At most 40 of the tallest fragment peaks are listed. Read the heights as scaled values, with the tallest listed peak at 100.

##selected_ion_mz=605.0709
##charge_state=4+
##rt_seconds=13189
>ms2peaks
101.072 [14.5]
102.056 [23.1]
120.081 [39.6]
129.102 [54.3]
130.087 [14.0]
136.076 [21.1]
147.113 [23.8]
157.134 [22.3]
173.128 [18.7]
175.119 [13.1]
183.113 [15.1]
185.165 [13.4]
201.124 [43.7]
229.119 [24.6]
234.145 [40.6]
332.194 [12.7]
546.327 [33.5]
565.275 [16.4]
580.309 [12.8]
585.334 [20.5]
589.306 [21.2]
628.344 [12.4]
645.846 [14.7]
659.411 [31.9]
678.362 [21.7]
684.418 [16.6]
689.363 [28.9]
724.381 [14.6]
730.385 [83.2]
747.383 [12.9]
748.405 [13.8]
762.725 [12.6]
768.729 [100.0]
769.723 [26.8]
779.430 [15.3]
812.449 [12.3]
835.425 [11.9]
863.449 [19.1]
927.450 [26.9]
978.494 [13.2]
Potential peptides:
  LDGVQLEGDLSLADKDVTAKDSK - 0.90
PTMs: none
Theoretical neutral mass: 2416.2333 Da
Share of listed intensity explained: 60%
From protein: Protein AHNAK2 (AHNAK2, Q8IVF2)
Position in protein: 4110-4132
Neutral mass: 2416.254 Da
Residues whose order the peaks leave open: G3-V4, Q5-D9, A13-K15, V17-D21
Identified fragments:
  147.113 y1 +K
  234.145 y2 +S
  748.405 y7
  863.449 y8 +D
  589.306 y11++ +ADK
  645.846 y12++ +L
  689.363 y13++ +S
  678.362 y19+++
  730.385 y21+++ +GV
  768.729 y22+++ +D
  229.119 b2 +LD
  927.450 b9
  835.425 b16++
  129.102 y1-H2O
  130.087 y1-NH3
  580.309 y11-H2O++
  201.124 a2
  101.072 Imm-Q
  102.056 Imm-E

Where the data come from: Material from Homo sapiens was analysed. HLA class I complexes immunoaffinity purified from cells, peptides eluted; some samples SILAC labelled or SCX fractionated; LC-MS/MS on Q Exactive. The sample: strain: HCC1143; material: cells; extract: HLA class I bound peptides (immunoprecipitation); method: Q Exactive. Fragmentation used: HCD.